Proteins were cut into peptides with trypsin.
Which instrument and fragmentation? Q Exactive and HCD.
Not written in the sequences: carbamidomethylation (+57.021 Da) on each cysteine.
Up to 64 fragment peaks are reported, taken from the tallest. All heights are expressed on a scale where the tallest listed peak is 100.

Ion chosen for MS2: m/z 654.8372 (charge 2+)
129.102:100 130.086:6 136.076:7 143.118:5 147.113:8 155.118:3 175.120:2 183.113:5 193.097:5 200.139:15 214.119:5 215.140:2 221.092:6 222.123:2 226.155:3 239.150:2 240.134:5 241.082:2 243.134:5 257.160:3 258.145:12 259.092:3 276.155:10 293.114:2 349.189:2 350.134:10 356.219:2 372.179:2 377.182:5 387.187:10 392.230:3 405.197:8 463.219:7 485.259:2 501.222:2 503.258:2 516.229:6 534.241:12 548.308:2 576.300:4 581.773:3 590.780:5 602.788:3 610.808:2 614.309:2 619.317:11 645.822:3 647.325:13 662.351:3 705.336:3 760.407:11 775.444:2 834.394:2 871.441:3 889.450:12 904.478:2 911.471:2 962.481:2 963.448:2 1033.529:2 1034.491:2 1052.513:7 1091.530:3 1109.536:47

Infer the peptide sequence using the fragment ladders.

The precursor is at m/z 654.8372, its charge is 2+, and its neutral mass is 1307.660 Da.

y ladder, read from the C-terminal end, beginning with water plus a proton (19.018):
y1 147.113: +128.095 = K
y2 276.155: +129.042 = E
y3 405.197: +129.042 = E
y4 534.241: +129.044 = E
y5 647.325: +113.084 = L/I
y6 760.407: +113.082 = L/I
y7 889.450: +129.043 = perhaps E
y8 1052.513: +163.063 = Y
y9 1109.536: +57.023 = G
Difference between MH+ and the last y ion: 199.13 = a mass that would fit A + K

Reading from the N-terminal end, the b series starts at a proton (1.007):
b2 200.139: +199.132 = a mass that would fit A + K
b3 257.160: +57.021 = G
b 662.351: +405.191 = an open gap
b 904.478: +242.127 = a mass that would fit E + L/I, or K + N
b 1033.529: +129.051 = E
Gap between the last b ion and the whole peptide (MH+, less water): 257.13 = a mass that would fit A + W, or E + K

The steps fix <199.132>GY<129.043>LLEEEK, where a mass stands for residues that they leave open. Mass does not tell L from I, so L stands for either.

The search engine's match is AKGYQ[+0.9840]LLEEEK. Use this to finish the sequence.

AK accounts for the 199.132 gap (calc. 199.132).
Q[+0.9840] accounts for the 129.043 gap (calc. 129.043).
The peptide's calculated mass is 1307.661 Da.

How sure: confident, 99%
Peaks accounted for: [(147.113, "y(1)+"), (276.155, "y(2)+"), (405.197, "y(3)+"), (534.241, "y(4)+"), (647.325, "y(5)+"), (760.407, "y(6)+"), (889.450, "y(7)+"), (1052.513, "y(8)+"), (1109.536, "y(9)+"), (619.317, "y(10)++"), (200.139, "b(2)+"), (257.160, "b(3)+"), (662.351, "b(6)+"), (904.478, "b(8)+"), (1033.529, "b(9)+"), (129.102, "y(1)-H2O+"), (130.086, "y(1)-NH3+"), (258.145, "y(2)-H2O+"), (387.187, "y(3)-H2O+"), (516.229, "y(4)-H2O+"), (871.441, "y(7)-H2O+"), (1091.530, "y(9)-H2O+"), (610.808, "y(10)-NH3++"), (183.113, "b(2)-NH3+"), (239.150, "b(3)-H2O+"), (240.134, "b(3)-NH3+"), (193.097, "GY-CO internal"), (215.140, "Q[+0.9840]L-CO internal"), (221.092, "GY internal"), (241.082, "EE-H2O internal"), (243.134, "Q[+0.9840]L internal"), (259.092, "EE internal"), (293.114, "YQ[+0.9840] internal"), (349.189, "KGY internal"), (350.134, "GYQ[+0.9840] internal"), (356.219, "Q[+0.9840]LL internal"), (372.179, "LEE internal"), (463.219, "GYQ[+0.9840]L internal"), (485.259, "Q[+0.9840]LLE internal"), (501.222, "LEEE internal"), (136.076, "imm. Y")]